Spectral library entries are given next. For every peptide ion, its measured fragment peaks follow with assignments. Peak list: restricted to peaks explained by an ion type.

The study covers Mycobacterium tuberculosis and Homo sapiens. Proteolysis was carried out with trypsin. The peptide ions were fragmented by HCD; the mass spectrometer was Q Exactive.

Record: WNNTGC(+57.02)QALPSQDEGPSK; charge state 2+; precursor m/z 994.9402
moz=159.091 h=22 annotation=imm. W
moz=216.097 h=3 annotation=internal-NT
moz=284.102 h=9 annotation=b2-NH3
moz=289.097 h=2 annotation=internal-C(+57.02)Q
moz=301.128 h=11 annotation=b2
moz=331.198 h=3 annotation=y3
moz=388.219 h=17 annotation=y4
moz=398.145 h=3 annotation=b3-NH3
moz=428.176 h=3 annotation=internal-PSQD
moz=516.217 h=3 annotation=b4
moz=517.259 h=10 annotation=y5
moz=556.210 h=3 annotation=b5-NH3
moz=614.235 h=3 annotation=internal-PSQDEG
moz=632.283 h=8 annotation=y6
moz=743.314 h=2 annotation=y7-NH3
moz=760.336 h=3 annotation=y7
moz=847.378 h=3 annotation=y8
moz=861.326 h=2 annotation=b7
moz=915.336 h=3 annotation=b8-NH3
moz=926.413 h=8 annotation=y9-H2O
moz=944.429 h=100 annotation=y9
moz=1028.408 h=3 annotation=b9-NH3
moz=1057.516 h=17 annotation=y10
moz=1128.533 h=9 annotation=y11
moz=1239.579 h=3 annotation=y12-NH3
moz=1473.640 h=6 annotation=y14
moz=1574.702 h=3 annotation=y15
Est. probability: 0.99

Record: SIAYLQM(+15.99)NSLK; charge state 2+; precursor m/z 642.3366
moz=101.071 h=14 annotation=imm. Q
moz=129.102 h=32 annotation=y1-H2O
moz=130.086 h=14 annotation=y1-NH3
moz=136.075 h=54 annotation=imm. Y
moz=147.112 h=26 annotation=y1
moz=173.128 h=100 annotation=a2
moz=183.112 h=8 annotation=b2-H2O
moz=201.123 h=61 annotation=b2
moz=272.159 h=18 annotation=b3
moz=608.304 h=10 annotation=y5
moz=672.368 h=9 annotation=y6-CH4SO
moz=718.356 h=8 annotation=y6-H2O
moz=736.363 h=11 annotation=y6
moz=785.450 h=15 annotation=y7-CH4SO
moz=849.445 h=15 annotation=y7
moz=948.511 h=9 annotation=y8-CH4SO
moz=1019.551 h=15 annotation=y9-CH4SO
moz=1083.539 h=11 annotation=y9
Est. probability: 0.99